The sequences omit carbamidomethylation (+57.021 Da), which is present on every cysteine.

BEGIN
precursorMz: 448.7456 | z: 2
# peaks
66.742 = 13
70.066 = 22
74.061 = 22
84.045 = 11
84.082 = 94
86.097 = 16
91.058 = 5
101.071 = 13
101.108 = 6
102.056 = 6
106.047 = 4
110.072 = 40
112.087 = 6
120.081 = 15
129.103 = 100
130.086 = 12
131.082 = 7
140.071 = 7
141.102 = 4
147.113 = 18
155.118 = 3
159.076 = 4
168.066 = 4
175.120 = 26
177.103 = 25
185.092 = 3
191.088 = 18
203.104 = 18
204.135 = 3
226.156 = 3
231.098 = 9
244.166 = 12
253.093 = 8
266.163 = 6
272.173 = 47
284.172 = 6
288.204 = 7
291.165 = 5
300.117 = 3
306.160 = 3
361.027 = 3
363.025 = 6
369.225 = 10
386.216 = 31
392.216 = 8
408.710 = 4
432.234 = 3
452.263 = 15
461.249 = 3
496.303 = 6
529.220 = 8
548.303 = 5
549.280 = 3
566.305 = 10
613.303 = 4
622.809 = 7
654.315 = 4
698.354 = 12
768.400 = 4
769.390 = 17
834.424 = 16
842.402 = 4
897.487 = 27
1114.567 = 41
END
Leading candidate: KASFATSGK
P(correct): 0.90
Modifications: none
Elemental formula: C39H65N11O13
Precursor mass error: +0.4 ppm
Explained intensity: 32%
Bond coverage: 5 of 8
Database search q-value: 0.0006
Taxon: Streptomyces rimosus
Assignments:
- y1, 147.113
- y2, 204.135
- y3, 291.165
- y4, 392.216
- y8, 768.400
- y1-H2O, 129.103
- y1-NH3, 130.086
- a1, 101.108
- T immonium, 74.061
- K-NH3 immonium, 84.082
- F immonium, 120.081

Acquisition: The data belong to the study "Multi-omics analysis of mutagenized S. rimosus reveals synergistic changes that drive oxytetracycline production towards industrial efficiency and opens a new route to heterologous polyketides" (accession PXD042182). The biological source of the sample is Streptomyces rimosus subsp. rimosus. Experimental condition: material: cells. Digestion protease: trypsin. Note that the instrument was Q Exactive HF. These are deconvoluted peaks, so an ion of higher charge, the precursor included, can appear at its 1+ m/z.